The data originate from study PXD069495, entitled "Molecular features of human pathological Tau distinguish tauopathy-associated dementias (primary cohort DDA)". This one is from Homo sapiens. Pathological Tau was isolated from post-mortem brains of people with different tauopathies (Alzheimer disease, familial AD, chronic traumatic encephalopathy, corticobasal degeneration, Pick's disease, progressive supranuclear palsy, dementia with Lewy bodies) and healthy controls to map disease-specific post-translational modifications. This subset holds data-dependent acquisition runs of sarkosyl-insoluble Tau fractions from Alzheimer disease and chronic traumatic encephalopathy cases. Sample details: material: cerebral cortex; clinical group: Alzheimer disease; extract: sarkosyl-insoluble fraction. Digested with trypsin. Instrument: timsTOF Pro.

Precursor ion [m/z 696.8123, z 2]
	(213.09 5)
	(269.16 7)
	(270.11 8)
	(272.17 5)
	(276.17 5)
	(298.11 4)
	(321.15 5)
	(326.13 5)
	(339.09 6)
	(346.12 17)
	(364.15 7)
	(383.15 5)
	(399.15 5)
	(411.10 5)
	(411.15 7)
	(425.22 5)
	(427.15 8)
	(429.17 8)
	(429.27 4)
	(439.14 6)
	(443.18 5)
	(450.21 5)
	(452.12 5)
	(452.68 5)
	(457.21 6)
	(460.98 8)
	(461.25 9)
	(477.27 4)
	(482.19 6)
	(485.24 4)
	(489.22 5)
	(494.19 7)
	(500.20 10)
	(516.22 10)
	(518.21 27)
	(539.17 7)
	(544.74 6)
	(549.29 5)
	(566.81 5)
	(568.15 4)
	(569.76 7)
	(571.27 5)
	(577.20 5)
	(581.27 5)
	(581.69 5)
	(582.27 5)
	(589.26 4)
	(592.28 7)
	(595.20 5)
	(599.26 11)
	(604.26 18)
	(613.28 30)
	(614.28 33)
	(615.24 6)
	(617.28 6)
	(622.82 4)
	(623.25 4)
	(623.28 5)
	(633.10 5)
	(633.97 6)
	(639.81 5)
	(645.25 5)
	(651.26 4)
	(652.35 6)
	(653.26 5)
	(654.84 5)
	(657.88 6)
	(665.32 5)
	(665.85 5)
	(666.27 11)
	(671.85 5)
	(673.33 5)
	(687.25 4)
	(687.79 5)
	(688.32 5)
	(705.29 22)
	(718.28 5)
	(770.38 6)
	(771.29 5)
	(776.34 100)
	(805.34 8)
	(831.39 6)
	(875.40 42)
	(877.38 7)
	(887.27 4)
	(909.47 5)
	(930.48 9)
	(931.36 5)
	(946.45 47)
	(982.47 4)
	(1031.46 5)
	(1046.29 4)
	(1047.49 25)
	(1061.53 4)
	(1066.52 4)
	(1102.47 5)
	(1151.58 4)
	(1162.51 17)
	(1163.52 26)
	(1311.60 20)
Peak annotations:
b2-H2O	213.09
y2	276.17
b3	346.12
b4-H2O	429.17
y3	450.21
b5-H2O	500.20
b5	518.21
b6-H2O	599.26
y4	613.28
b6	617.28
precursor-H2O++	687.79
y5	776.34
y6	875.40
y7	946.45
y8	1047.49
y9	1162.51
Rank 1: TEDTAVYYC(pam)TR
Match probability: 0.99
Mods: propionamide on C9
Monoisotopic mass: 1391.6027 Da
Precursor neutral mass: 1391.610 Da